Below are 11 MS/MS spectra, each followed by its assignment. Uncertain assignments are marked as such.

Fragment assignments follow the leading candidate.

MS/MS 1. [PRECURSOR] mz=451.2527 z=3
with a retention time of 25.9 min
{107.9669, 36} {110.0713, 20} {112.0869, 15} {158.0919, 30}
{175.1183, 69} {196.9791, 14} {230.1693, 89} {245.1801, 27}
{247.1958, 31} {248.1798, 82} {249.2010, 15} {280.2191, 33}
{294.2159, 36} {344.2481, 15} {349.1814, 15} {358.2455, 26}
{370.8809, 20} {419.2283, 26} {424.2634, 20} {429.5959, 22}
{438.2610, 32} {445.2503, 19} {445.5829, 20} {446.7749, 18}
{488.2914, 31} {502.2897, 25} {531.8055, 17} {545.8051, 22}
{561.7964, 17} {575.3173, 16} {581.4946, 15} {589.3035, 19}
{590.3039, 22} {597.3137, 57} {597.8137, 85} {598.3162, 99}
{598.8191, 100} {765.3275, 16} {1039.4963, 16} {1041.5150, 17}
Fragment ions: 230.1693 -> cleaved tag, 175.1183 -> y1, 294.2159 -> b1²⁺, 438.2610 -> b3²⁺, 158.0919 -> y1-NH3, 358.2455 -> b2²⁺, 502.2897 -> b4²⁺, 545.8051 -> b5²⁺, 445.5829 -> precursor-NH3³⁺, 445.2503 -> precursor-H2O³⁺, 765.3275 -> y6, 112.0869 -> imm R-NH3, 349.1814 -> y3
Plausible peptides: {"(tmt)-K(tmt)QC(cam)QSSR": "99%"}
Formula: C49[13C]8H100N16[15N]2O17S | Source protein: Zinc finger CCHC domain-containing protein 9 (Zcchc9, Q8R1J3) | Location: 40-46 | Precursor neutral mass: 1350.736 Da | Residues the ladder does not order: none

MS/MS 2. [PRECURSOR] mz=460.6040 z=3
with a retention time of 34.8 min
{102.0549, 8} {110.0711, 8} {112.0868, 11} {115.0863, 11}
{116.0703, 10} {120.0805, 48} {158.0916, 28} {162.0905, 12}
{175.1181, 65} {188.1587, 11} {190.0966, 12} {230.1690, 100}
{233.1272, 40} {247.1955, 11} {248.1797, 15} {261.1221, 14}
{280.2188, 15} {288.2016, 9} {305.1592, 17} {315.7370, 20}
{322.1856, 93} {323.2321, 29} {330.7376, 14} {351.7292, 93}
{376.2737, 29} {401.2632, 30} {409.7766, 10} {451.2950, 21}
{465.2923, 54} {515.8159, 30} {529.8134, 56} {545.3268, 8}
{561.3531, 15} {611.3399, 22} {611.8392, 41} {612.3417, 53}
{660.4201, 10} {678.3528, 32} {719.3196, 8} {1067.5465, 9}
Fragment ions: 230.1690 -> cleaved tag, 322.1856 -> y2, 351.7292 -> b2²⁺, 175.1181 -> y1, 529.8134 -> b5²⁺, 465.2923 -> b4²⁺, 120.0805 -> imm F, 678.3528 -> y5, 401.2632 -> b3²⁺, 158.0916 -> y1-NH3, 305.1592 -> y2-NH3, 112.0868 -> imm R-NH3, 102.0549 -> imm E
Plausible peptides: {"(tmt)-K(tmt)DVQEFR": "99%"}
Formula: C56[13C]8H104N14[15N]2O17 | Source protein: Ribosomal L1 domain-containing protein 1 (Rsl1d1, Q8BVY0) | Location: 414-420 | Precursor neutral mass: 1378.790 Da | Residues the ladder does not order: K1-D2

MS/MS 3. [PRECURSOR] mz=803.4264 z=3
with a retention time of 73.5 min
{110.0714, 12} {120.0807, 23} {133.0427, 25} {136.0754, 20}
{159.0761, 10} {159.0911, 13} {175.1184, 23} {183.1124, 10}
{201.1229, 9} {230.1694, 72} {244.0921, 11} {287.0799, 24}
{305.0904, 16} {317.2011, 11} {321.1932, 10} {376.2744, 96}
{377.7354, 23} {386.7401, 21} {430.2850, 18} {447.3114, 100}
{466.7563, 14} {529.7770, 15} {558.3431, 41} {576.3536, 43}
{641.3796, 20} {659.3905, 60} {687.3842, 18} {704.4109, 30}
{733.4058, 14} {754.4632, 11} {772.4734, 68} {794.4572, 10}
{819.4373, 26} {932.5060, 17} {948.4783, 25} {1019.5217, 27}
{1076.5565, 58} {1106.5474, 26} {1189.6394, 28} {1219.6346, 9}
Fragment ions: 447.3114 -> y2, 376.2744 -> y1, 230.1694 -> cleaved tag, 772.4734 -> b5, 659.3905 -> b4, 1076.5565 -> b8, 576.3536 -> y3, 558.3431 -> b3, 704.4109 -> y4, 1189.6394 -> b9, 1106.5474 -> y8, 819.4373 -> y5, 948.4783 -> y6, 133.0427 -> imm C(cam), 287.0799 -> int(C(cam)SG-H2O), 641.3796 -> b4-H2O, 430.2850 -> b2, 687.3842 -> y4-NH3, 932.5060 -> b6, 305.0904 -> int(C(cam)SG), 317.2011 -> b1, 244.0921 -> int(DQ), 754.4632 -> b5-H2O, 183.1124 -> int(LS-H2O), 159.0761 -> int(SA), 201.1229 -> int(LS), 1219.6346 -> y9
Plausible peptides: {"(tmt)-SIQTIC(cam)SGLLSAEDQEAK(tmt)": "99%"}
Formula: C96[13C]8H176N24[15N]2O36S | Source protein: Round spermatid basic protein 1-like (Rsbn1l, D3Z0K6) | Location: 254-271 | Precursor neutral mass: 2407.257 Da | Residues the ladder does not order: S7-G8, S11-A12

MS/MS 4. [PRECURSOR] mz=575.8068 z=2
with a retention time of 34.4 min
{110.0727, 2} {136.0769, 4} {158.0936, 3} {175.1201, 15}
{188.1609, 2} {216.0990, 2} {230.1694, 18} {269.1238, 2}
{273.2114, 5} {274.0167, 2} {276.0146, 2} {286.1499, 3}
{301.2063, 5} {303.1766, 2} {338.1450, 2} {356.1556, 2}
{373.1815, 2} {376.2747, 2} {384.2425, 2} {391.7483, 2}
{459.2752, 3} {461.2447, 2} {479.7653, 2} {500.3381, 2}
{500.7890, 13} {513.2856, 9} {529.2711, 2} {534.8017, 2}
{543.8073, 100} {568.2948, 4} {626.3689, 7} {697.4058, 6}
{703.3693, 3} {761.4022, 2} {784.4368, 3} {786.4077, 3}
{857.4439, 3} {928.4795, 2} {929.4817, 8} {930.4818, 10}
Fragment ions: 543.8073 -> precursor-CH4SO²⁺, 230.1694 -> cleaved tag, 175.1201 -> y1, 513.2856 -> b3-CH4SO, 626.3689 -> b4-CH4SO, 697.4058 -> b5-CH4SO, 301.2063 -> b1, 273.2114 -> a1, 786.4077 -> y7-CH4SO, 158.0936 -> y1-NH3, 286.1499 -> y2-NH3, 784.4368 -> b6-CH4SO, 703.3693 -> y6, 373.1815 -> y3-NH3, 303.1766 -> y2, 461.2447 -> y4, 384.2425 -> b2-CH4SO, 761.4022 -> b5
Plausible peptides: {"(tmt)-AM(ox)EIASQR": "99%"}
Formula: C44[13C]4H84N13[15N]O16S | Source protein: Serine/threonine-protein kinase RIO1 (Riok1, Q922Q2) | Location: 401-408 | Precursor neutral mass: 1149.599 Da | Residues the ladder does not order: E3-I4

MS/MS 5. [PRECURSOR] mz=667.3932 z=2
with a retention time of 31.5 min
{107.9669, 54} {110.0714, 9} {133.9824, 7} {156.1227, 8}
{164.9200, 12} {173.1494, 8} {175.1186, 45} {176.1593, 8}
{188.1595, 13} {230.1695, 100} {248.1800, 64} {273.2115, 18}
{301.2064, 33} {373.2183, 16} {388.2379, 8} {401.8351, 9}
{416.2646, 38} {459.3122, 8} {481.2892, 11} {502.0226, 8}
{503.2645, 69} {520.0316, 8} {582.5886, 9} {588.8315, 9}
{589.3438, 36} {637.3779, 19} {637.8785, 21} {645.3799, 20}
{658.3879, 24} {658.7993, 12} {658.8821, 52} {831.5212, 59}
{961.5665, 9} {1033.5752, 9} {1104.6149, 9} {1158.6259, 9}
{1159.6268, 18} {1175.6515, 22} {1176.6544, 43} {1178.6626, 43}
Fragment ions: 230.1695 -> cleaved tag, 503.2645 -> b3, 831.5212 -> y5, 658.8821 -> precursor-NH3²⁺, 175.1186 -> y1, 416.2646 -> y5²⁺, 301.2064 -> b1, 658.3879 -> precursor-H2O²⁺, 273.2115 -> a1, 373.2183 -> y3, 481.2892 -> b5²⁺, 1033.5752 -> y7, 961.5665 -> b5, 388.2379 -> b2
Plausible peptides: {"(tmt)-ASDTK(tmt)PTR": "95%"}
Formula: C51[13C]8H102N14[15N]2O18 | Source protein: THO complex subunit 1 (Thoc1, Q8R3N6) | Location: 404-411 | Precursor neutral mass: 1332.772 Da | Residues the ladder does not order: T4-K5, P6-T7

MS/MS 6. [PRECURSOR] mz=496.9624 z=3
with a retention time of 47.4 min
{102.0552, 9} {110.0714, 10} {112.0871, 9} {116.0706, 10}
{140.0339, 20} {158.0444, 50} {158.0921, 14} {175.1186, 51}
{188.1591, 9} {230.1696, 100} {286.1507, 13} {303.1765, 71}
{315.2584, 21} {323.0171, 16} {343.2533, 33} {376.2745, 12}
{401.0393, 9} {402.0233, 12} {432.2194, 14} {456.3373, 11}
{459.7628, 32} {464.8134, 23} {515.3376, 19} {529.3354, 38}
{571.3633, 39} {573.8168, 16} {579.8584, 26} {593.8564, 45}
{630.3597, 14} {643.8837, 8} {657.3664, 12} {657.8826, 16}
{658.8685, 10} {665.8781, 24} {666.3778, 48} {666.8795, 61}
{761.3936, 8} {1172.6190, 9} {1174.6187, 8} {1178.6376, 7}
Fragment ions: 230.1696 -> cleaved tag, 303.1765 -> y2, 175.1186 -> y1, 593.8564 -> b6²⁺, 571.3633 -> b3, 529.3354 -> b5²⁺, 343.2533 -> b1, 459.7628 -> y5²⁺, 464.8134 -> b4²⁺, 315.2584 -> a1, 657.8826 -> b7²⁺, 573.8168 -> y7²⁺, 158.0921 -> y1-NH3, 432.2194 -> y3, 286.1507 -> y2-NH3, 456.3373 -> b2, 102.0552 -> imm E, 112.0871 -> imm R-NH3
Plausible peptides: {"(tmt)-ILDK(tmt)EEQR": "99%"}
Formula: C59[13C]8H115N15[15N]2O20 | Precursor neutral mass: 1487.865 Da | Residues the ladder does not order: none

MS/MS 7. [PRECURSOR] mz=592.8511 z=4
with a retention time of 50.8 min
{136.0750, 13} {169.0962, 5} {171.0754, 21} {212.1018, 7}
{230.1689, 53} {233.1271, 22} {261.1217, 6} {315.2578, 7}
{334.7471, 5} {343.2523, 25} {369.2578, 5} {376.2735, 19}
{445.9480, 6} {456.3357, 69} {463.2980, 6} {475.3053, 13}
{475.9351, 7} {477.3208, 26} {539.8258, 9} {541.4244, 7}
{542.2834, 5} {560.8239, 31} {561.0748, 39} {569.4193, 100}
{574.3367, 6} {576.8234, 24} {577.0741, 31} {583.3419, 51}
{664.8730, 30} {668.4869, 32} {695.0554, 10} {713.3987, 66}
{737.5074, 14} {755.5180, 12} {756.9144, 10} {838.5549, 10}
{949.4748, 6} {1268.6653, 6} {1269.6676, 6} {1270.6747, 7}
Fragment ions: 569.4193 -> b3, 456.3357 -> b2, 713.3987 -> y8²⁺, 230.1689 -> cleaved tag, 583.3419 -> y6²⁺, 668.4869 -> b4, 664.8730 -> y7²⁺, 477.3208 -> y2, 343.2523 -> b1, 233.1271 -> int(PY-CO), 376.2735 -> y1, 737.5074 -> b5-H2O, 475.3053 -> y4²⁺, 136.0750 -> imm Y, 755.5180 -> b5, 756.9144 -> y9²⁺, 838.5549 -> b6-H2O, 539.8258 -> y5²⁺, 541.4244 -> a3, 475.9351 -> y8³⁺, 315.2578 -> a1, 261.1217 -> int(PY), 949.4748 -> int(PYSEK(tmt)D), 574.3367 -> y3-H2O
Plausible peptides: {"(tmt)-LLIVSTSPYSEK(tmt)DTK(tmt)": "99%"}
Formula: C99[13C]12H185N20[15N]3O32 | Source protein: RuvB-like 2 (Ruvbl2, Q9WTM5) | Location: 354-368 | Precursor neutral mass: 2367.375 Da | Residues the ladder does not order: K12-D13

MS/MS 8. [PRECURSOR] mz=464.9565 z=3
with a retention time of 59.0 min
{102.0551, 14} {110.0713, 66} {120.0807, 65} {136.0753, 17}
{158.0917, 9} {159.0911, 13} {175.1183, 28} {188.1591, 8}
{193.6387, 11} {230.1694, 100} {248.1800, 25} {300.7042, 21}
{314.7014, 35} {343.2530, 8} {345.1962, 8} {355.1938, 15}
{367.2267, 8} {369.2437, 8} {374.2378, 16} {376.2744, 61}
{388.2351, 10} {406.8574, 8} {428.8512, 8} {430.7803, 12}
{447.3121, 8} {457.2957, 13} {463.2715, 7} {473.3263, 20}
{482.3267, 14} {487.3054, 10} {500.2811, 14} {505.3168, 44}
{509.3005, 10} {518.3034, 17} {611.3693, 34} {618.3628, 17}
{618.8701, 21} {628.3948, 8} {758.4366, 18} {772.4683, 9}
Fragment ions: 230.1694 -> cleaved tag, 120.0807 -> imm F, 376.2744 -> y1, 505.3168 -> y2, 314.7014 -> b3²⁺, 611.3693 -> b3-NH3, 758.4366 -> b4-NH3, 482.3267 -> b2-NH3, 102.0551 -> imm E, 193.6387 -> b1²⁺, 509.3005 -> b6²⁺, 388.2351 -> b4²⁺, 487.3054 -> y2-H2O, 628.3948 -> b3
Plausible peptides: {"(tmt)-RLEFIEK(tmt)": "99%"}
Formula: C59[13C]8H111N13[15N]2O16 | Source protein: Serine/threonine-protein kinase Nek1 (Nek1, P51954) | Location: 367-373 | Precursor neutral mass: 1391.848 Da | Residues the ladder does not order: L2-E3

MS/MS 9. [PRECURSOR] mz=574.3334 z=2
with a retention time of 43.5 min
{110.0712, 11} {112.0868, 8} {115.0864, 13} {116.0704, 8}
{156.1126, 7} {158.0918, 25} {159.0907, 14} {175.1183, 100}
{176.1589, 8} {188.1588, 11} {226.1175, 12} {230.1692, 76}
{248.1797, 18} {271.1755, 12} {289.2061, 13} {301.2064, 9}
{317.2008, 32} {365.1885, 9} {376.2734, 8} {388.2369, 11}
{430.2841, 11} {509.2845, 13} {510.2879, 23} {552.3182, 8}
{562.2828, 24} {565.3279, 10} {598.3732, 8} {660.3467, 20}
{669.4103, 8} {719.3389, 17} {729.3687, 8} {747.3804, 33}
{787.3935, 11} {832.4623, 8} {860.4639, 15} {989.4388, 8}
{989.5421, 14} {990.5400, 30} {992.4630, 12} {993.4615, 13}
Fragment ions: 175.1183 -> y1, 230.1692 -> cleaved tag, 747.3804 -> b6, 317.2008 -> b1, 158.0918 -> y1-NH3, 660.3467 -> b5, 860.4639 -> b7, 289.2061 -> a1, 271.1755 -> y2-NH3, 388.2369 -> b2, 565.3279 -> precursor-H2O²⁺, 729.3687 -> b6-H2O, 112.0868 -> imm R-NH3
Plausible peptides: {"(tmt)-SATGNSLLR": "50%", "(tmt)-SATGNSILR": "50%"}
Precursor neutral mass: 1146.652 Da

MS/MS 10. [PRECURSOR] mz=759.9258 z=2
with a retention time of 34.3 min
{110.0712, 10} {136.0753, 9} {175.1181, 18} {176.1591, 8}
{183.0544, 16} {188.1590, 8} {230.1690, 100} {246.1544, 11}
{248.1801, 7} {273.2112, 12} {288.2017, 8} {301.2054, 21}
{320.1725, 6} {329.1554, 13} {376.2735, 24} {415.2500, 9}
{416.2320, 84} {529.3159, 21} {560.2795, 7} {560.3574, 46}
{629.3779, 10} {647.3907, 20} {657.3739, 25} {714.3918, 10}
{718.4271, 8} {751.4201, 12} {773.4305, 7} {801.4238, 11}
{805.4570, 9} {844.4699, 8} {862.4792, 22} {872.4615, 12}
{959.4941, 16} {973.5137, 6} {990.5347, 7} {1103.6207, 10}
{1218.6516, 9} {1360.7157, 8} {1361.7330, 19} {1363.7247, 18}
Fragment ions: 230.1690 -> cleaved tag, 416.2320 -> b2, 560.3574 -> y3, 657.3739 -> b4, 376.2735 -> y1, 862.4792 -> y7, 529.3159 -> b3, 301.2054 -> b1, 647.3907 -> y4, 959.4941 -> b8, 273.2112 -> a1, 872.4615 -> b7, 801.4238 -> b6, 629.3779 -> y4-H2O, 714.3918 -> b5, 1103.6207 -> y9, 1218.6516 -> y10, 805.4570 -> y6, 718.4271 -> y5, 844.4699 -> y7-H2O, 773.4305 -> a6, 990.5347 -> y8, 973.5137 -> y8-NH3
Plausible peptides: {"(tmt)-ADLQGSASPSK(tmt)": "99%"}
Formula: C59[13C]8H113N15[15N]2O22 | Source protein: Phosphofurin acidic cluster sorting protein 1 (Pacs1, Q8K212) | Location: 486-496 | Precursor neutral mass: 1517.837 Da | Residues the ladder does not order: P9-S10

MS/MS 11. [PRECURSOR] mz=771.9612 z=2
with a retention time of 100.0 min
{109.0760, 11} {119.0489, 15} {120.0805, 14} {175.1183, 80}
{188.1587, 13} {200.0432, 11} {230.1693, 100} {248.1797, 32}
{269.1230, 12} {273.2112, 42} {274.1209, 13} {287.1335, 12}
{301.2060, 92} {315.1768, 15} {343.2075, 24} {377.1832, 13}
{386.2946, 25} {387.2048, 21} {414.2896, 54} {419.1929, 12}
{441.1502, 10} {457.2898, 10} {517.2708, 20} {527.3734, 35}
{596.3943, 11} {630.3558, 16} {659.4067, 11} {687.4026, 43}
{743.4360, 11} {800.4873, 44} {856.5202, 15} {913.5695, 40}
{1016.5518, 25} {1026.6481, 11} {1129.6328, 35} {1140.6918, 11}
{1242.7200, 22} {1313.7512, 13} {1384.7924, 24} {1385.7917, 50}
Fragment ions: 230.1693 -> cleaved tag, 301.2060 -> b1, 175.1183 -> y1, 414.2896 -> b2, 800.4873 -> b5, 687.4026 -> b4, 273.2112 -> a1, 913.5695 -> b6, 1129.6328 -> y10, 527.3734 -> b3, 386.2946 -> a2, 1016.5518 -> y9, 1242.7200 -> y11, 387.2048 -> int(ILC(cam)), 517.2708 -> y5, 630.3558 -> y6, 856.5202 -> y8, 274.1209 -> int(LC(cam)), 287.1335 -> y2-NH3, 659.4067 -> a4, 1140.6918 -> b9, 1026.6481 -> b7, 743.4360 -> y7
Plausible peptides: {"(tmt)-AILC(cam)LLLGGVER": "99%"}
Formula: C66[13C]4H124N17[15N]O18S | Source protein: DNA replication licensing factor MCM3 (Mcm3, P25206) | Location: 316-327 | Precursor neutral mass: 1541.908 Da | Residues the ladder does not order: V10-E11

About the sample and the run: Sample from Mus musculus. Sample details: material: CD4+ T cell blasts; extract: streptavidin affinity purification; mixed: p110δ-AviTag vs control pull-down, unstimulated vs TCR-stimulated. For digestion, trypsin was used. Spectra were recorded on Q Exactive Plus using HCD fragmentation.